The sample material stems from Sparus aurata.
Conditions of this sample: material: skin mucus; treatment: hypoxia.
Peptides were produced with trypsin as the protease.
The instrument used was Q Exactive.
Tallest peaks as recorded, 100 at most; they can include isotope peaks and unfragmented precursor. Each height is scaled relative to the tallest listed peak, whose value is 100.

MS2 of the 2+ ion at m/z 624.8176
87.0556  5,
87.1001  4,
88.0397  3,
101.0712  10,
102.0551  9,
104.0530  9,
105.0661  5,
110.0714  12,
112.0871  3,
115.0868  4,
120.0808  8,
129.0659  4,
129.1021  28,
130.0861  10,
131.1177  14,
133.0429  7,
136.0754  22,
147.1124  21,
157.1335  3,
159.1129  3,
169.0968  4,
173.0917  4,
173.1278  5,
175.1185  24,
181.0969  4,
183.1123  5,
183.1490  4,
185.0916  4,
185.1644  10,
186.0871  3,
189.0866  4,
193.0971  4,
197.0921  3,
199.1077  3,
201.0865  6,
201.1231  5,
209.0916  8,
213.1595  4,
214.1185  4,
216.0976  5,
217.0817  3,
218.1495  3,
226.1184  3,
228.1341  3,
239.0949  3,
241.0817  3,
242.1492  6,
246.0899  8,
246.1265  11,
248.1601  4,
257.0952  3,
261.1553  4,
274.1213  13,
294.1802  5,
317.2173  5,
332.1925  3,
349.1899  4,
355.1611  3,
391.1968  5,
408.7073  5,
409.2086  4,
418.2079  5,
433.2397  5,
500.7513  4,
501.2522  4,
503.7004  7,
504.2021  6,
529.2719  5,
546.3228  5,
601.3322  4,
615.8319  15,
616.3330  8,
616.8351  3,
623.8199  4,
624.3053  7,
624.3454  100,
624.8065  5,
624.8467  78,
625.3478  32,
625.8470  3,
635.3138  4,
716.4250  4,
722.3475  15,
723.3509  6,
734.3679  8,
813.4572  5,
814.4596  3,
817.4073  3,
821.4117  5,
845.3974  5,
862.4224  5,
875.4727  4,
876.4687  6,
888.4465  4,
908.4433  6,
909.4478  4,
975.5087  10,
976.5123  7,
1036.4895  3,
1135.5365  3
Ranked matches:
#1 IC(+57.02)LQNTSDGIK	99%
Formula: C51H89N15O19S | Matched intensity: 19% | Protein's organism: Sparus aurata
Identified fragments: y1-H2O 129.1021; y1 147.1124; b2 274.1213; a2 246.1265; y1-NH3 130.0861; Q immonium 101.0712; y9 975.5087; y7 734.3679; y9 13C 976.5123; C(cam) immonium 133.0429; N immonium 87.0556; y8-NH3 845.3974; y3 317.2173; y8 862.4224; y10 1135.5365; D immonium 88.0397